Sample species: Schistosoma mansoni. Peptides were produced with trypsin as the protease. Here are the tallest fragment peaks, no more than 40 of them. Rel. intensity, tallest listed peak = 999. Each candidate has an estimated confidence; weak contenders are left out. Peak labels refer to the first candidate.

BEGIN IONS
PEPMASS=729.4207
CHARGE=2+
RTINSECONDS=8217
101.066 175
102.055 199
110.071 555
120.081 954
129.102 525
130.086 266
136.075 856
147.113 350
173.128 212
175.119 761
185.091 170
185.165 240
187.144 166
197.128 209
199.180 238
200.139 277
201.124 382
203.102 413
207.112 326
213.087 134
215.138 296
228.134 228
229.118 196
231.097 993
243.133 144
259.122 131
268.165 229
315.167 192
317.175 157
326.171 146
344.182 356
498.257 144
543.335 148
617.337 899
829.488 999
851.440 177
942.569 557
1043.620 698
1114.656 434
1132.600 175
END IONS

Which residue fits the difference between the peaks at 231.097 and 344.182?
Taking the difference yields 113.085, in agreement with leucine or isoleucine (L/I), residue mass 113.084.

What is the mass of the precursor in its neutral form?
Evaluating 2 × (m/z − 1.00728) gives 1456.827 Da.

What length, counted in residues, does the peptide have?
It contains 14 residues.

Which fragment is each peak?
mz,ion
175.119,y1
617.337,y6
829.488,y8
942.569,y9
1043.620,y10
1114.656,y11
231.097,b2
344.182,b3
213.087,b2-18
326.171,b3-18
498.257,b5-18
203.102,a2
173.128,internal-SL-28
187.144,internal-TL-28
197.128,internal-TL-18
201.124,internal-SL
215.138,internal-TL
243.133,internal-EL
102.055,imm. E

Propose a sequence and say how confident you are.
- TELATLVLGNASLR | 0.99

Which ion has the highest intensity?
The peak at m/z 829.488 is y8: the last 8 residues (VLGNASLR), charge 1+.

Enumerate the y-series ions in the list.
y1, y6, y8, y9, y10 and y11.

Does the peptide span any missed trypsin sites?
Missed sites: 0.